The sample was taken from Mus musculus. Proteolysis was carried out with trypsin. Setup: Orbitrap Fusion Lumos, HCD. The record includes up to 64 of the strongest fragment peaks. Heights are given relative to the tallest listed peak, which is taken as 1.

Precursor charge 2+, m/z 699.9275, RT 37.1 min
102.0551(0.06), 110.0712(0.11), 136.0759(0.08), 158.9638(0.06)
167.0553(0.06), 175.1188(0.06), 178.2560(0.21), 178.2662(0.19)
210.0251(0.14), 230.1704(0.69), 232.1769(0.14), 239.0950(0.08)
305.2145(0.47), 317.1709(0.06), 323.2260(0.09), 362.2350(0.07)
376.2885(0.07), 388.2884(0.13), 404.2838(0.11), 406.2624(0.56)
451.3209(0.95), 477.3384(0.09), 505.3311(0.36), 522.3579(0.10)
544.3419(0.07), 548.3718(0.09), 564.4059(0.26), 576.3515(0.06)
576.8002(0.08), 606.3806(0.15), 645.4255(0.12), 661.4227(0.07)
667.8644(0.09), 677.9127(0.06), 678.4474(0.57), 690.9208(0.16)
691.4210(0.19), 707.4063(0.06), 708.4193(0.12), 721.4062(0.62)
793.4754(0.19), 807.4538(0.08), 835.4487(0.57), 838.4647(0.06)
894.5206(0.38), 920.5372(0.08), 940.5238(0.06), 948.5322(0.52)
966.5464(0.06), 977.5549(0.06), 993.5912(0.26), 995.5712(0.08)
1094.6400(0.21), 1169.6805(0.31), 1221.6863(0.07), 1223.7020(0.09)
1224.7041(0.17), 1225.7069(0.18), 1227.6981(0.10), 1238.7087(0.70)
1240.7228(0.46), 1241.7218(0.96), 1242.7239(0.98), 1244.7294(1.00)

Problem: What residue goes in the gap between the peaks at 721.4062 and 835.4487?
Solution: A difference of 114.0425 is observed; it matches asparagine (N), residue mass 114.0429.

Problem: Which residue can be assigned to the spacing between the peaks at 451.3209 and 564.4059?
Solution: The match is leucine or isoleucine (L/I): gap 113.0850, residue mass 113.0841.

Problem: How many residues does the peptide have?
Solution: Residue count: 7.

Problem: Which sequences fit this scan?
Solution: (tmtpro)-TVSENLK(tmtpro)
How sure: good, 85%

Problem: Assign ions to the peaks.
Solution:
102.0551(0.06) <E immonium>, 110.0712(0.11) <unknown>, 136.0759(0.08) <unknown>, 158.9638(0.06) <unknown>
167.0553(0.06) <unknown>, 175.1188(0.06) <unknown>, 178.2560(0.21) <unknown>, 178.2662(0.19) <unknown>
210.0251(0.14) <unknown>, 230.1704(0.69) <unknown>, 232.1769(0.14) <unknown>, 239.0950(0.08) <unknown>
305.2145(0.47) <tag ion>, 317.1709(0.06) <unknown>, 323.2260(0.09) <unknown>, 362.2350(0.07) <unknown>
376.2885(0.07) <unknown>, 388.2884(0.13) <unknown>, 404.2838(0.11) <unknown>, 406.2624(0.56) <b1>
451.3209(0.95) <y1>, 477.3384(0.09) <a2>, 505.3311(0.36) <b2>, 522.3579(0.10) <unknown>
544.3419(0.07) <unknown>, 548.3718(0.09) <unknown>, 564.4059(0.26) <y2>, 576.3515(0.06) <unknown>
576.8002(0.08) <unknown>, 606.3806(0.15) <unknown>, 645.4255(0.12) <unknown>, 661.4227(0.07) <y3-NH3>
667.8644(0.09) <unknown>, 677.9127(0.06) <unknown>, 678.4474(0.57) <y3>, 690.9208(0.16) <p-H2O 2+>
691.4210(0.19) <p-H2O 2+ M+1>, 707.4063(0.06) <unknown>, 708.4193(0.12) <unknown>, 721.4062(0.62) <b4>
793.4754(0.19) <unknown>, 807.4538(0.08) <a5>, 835.4487(0.57) <b5>, 838.4647(0.06) <unknown>
894.5206(0.38) <y5>, 920.5372(0.08) <a6>, 940.5238(0.06) <unknown>, 948.5322(0.52) <b6>
966.5464(0.06) <unknown>, 977.5549(0.06) <unknown>, 993.5912(0.26) <y6>, 995.5712(0.08) <unknown>
1094.6400(0.21) <unknown>, 1169.6805(0.31) <unknown>, 1221.6863(0.07) <unknown>, 1223.7020(0.09) <unknown>
1224.7041(0.17) <unknown>, 1225.7069(0.18) <unknown>, 1227.6981(0.10) <unknown>, 1238.7087(0.70) <unknown>
1240.7228(0.46) <unknown>, 1241.7218(0.96) <unknown>, 1242.7239(0.98) <unknown>, 1244.7294(1.00) <unknown>

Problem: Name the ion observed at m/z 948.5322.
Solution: m/z 948.5322 is assigned as b6, that is, the first 6 residues (TVSENL), charge 1+.

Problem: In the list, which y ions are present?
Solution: y1, y2, y3, y5 and y6.

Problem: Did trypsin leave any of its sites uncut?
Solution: None were missed.